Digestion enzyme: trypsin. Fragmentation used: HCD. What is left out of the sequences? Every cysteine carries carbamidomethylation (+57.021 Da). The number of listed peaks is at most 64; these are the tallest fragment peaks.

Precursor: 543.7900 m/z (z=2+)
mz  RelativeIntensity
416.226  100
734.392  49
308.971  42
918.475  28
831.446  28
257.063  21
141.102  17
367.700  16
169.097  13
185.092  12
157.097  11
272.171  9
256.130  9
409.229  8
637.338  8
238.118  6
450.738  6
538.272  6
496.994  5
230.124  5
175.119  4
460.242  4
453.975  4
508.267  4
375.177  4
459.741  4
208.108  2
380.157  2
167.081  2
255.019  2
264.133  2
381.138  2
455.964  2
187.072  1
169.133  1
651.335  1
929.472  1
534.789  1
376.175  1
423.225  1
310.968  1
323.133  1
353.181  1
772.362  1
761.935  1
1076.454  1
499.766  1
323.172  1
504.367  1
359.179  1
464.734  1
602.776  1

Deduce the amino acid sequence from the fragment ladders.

The precursor's neutral mass is 1085.565 Da, given m/z 543.7900 and charge 2+.

y series, read from the C-terminus, starting from water plus a proton (19.018):
y1 175.119: +156.101 = R
y2 272.171: +97.052 = P
y3 409.229: +137.058 = H
y4 538.272: +129.043 = E
y5 637.338: +99.066 = V
y6 734.392: +97.054 = P
y7 831.446: +97.054 = P
y8 918.475: +87.029 = S
From the last y ion to the whole peptide (MH+): 168.10 = a gap consistent with A + P

b ladder, read from the N-terminal end, beginning with a proton (1.007):
b2 169.097: +168.090 = a gap consistent with A + P
b3 256.130: +87.033 = S
b4 353.181: +97.051 = P

These singly charged ions give only part of the sequence: [168.090 Da]SPPVEHPR.

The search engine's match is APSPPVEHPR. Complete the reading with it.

168.090: AP, 168.090 by calculation
Calculated mass 1085.562 Da; observed 1085.565 Da.

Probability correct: 99%
Fragment assignments: a2 (141.102), int(PS-CO) (157.097), int(PS-H2O) (167.081), b2 (169.097), y1 (175.119), int(PS) (185.092), b3-H2O (238.118), b3 (256.130), y2 (272.171), b4 (353.181), y6++ (367.700), y3 (409.229), y7++ (416.226), int(PPVE) (423.225), y8-H2O++ (450.738), y8++ (459.741), y9++ (508.267), y4 (538.272), y5 (637.338), y6 (734.392), y7 (831.446), y8 (918.475)